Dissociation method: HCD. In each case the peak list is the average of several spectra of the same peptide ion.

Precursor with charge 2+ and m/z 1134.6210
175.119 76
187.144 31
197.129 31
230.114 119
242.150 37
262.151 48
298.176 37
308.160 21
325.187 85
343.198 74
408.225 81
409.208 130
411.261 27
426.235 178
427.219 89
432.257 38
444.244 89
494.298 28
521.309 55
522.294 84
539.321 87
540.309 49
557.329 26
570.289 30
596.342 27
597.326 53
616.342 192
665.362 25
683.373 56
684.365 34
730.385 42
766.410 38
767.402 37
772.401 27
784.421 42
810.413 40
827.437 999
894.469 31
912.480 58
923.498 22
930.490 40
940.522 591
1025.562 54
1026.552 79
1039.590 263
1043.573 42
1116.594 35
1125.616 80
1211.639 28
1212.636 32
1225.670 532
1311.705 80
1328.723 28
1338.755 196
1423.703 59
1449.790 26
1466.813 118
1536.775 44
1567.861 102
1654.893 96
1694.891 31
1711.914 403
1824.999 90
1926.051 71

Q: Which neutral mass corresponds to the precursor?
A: The neutral mass is 2267.227 Da, from (m/z − 1.00728) × 2.

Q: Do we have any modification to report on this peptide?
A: Nope.

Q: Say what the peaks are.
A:
m/z 175.119: y1
m/z 262.151: y2
m/z 432.257: y4
m/z 616.342: y6
m/z 730.385: y7
m/z 827.437: y8
m/z 940.522: y9
m/z 1039.590: y10
m/z 1225.670: y11
m/z 1338.755: y12
m/z 1466.813: y13
m/z 1567.861: y14
m/z 1654.893: y15
m/z 1711.914: y16
m/z 1824.999: y17
m/z 1926.051: y18
m/z 230.114: b2
m/z 343.198: b3
m/z 444.244: b4
m/z 557.329: b5
m/z 930.490: b9
m/z 1043.573: b10
m/z 1328.723: b12
m/z 810.413: y8-NH3
m/z 923.498: y9-NH3
m/z 1449.790: y13-NH3
m/z 1694.891: y16-NH3
m/z 325.187: b3-H2O
m/z 426.235: b4-H2O
m/z 427.219: b4-NH3
m/z 539.321: b5-H2O
m/z 540.309: b5-NH3
m/z 596.342: b6-H2O
m/z 597.326: b6-NH3
m/z 683.373: b7-H2O
m/z 912.480: b9-H2O
m/z 1025.562: b10-H2O
m/z 1026.552: b10-NH3
m/z 1211.639: b11-H2O
m/z 1212.636: b11-NH3
m/z 1311.705: b12-NH3
m/z 1125.616: precursor-H2O^2
m/z 242.150: QI internal
m/z 684.365: b7-H2O 13C

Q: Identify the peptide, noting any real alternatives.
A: QTLTIGSTQIWVLPNPSGLSR
Estimated probability: 0.99

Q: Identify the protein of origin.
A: G/U mismatch-specific DNA glycosylase (mug, P0A9H1), residues 126 to 146.